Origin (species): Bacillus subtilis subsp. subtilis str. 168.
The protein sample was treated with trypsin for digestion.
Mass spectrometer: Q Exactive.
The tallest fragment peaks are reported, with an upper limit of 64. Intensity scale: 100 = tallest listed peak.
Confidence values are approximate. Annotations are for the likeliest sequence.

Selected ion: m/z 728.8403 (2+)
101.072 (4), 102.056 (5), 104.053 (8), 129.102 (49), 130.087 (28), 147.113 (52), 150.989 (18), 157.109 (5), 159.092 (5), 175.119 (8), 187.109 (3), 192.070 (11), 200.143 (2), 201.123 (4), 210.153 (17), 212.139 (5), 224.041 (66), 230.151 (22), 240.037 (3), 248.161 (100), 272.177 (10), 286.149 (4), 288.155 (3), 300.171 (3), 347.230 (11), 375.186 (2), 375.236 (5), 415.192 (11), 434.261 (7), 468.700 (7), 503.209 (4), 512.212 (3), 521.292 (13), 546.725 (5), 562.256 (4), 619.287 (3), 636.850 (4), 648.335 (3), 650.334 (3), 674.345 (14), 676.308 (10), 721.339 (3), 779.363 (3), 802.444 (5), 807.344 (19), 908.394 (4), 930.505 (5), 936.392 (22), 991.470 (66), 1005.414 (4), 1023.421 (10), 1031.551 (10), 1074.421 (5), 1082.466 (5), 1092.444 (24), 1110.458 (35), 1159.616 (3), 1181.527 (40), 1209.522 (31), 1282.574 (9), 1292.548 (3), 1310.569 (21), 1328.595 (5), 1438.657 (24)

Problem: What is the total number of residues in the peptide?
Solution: 13 residues in total.

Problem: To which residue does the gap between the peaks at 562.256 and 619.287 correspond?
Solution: That is a gap of 57.031, so it matches glycine (G) (residue mass 57.021).

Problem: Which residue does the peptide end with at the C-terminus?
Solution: Residue: lysine (K).

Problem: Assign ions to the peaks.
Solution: 147.11: y1; 248.16: y2; 347.23: y3; 434.26: y4; 521.29: y5; 650.33: y6; 286.15: b2; 415.19: b3; 562.26: b4; 619.29: b5; 676.31: b6; 807.34: b7; 936.39: b8; 468.70: b8++; 1023.42: b9; 512.21: b9++; 1110.46: b10; 1209.52: b11; 1310.57: b12; 129.10: y1-H2O; 130.09: y1-NH3; 230.15: y2-H2O; 1282.57: y12-H2O; 1005.41: b9-H2O; 503.21: b9-H2O++; 1092.44: b10-H2O; 546.73: b10-H2O++; 1292.55: b12-H2O; 908.39: a8; 1181.53: a11; 187.11: int SV; 201.12: int VT; 288.16: int SVT; 375.19: int SSVT; 102.06: imm(E); 104.05: imm(M)

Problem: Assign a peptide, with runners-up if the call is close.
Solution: REEFGGMESSVTK
Probability correct: 99%

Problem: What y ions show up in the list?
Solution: y1, y2, y3, y4, y5 and y6.

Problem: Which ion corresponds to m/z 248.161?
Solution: m/z 248.161 is assigned as y2, that is, the last 2 residues (TK), charge 1+.